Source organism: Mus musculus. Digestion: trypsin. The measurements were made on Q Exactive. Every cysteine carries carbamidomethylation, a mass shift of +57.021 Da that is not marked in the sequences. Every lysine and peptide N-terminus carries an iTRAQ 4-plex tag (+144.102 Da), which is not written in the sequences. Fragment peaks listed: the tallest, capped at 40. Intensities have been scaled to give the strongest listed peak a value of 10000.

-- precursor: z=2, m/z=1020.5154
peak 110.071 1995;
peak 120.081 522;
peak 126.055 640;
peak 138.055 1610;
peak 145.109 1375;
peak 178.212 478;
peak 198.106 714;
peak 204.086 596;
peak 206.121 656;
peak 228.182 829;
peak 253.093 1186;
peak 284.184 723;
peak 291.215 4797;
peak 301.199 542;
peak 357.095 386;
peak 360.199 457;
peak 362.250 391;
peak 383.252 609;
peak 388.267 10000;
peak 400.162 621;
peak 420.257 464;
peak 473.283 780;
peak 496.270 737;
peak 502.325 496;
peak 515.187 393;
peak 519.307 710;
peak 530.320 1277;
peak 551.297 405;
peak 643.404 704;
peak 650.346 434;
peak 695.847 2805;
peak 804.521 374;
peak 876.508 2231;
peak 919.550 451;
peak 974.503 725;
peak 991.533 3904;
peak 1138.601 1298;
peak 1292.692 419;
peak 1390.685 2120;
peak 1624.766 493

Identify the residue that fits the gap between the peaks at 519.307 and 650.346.
The interval measures 131.039 and matches methionine (M), residue mass 131.040.

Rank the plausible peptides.
RVFITDDFHDMMPK
Estimated confidence: firm, 99%

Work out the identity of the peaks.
{"y1 +K": 291.215, "y2 +P": 388.267, "y3 +M": 519.307, "y4 +M": 650.346, "b6": 876.508, "b7 +D": 991.533, "b7++": 496.270, "b8 +F": 1138.601, "b10 +HD": 1390.685, "b10++": 695.847, "b2-NH3": 383.252, "b3-NH3": 530.320, "b4-NH3": 643.404, "b7-NH3": 974.503, "HD internal": 253.093, "DFH internal": 400.162, "DDFH internal": 515.187, "immonium H": 110.071, "immonium F": 120.081, "whole tag": 145.109}

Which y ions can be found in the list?
y1, y2, y3 and y4.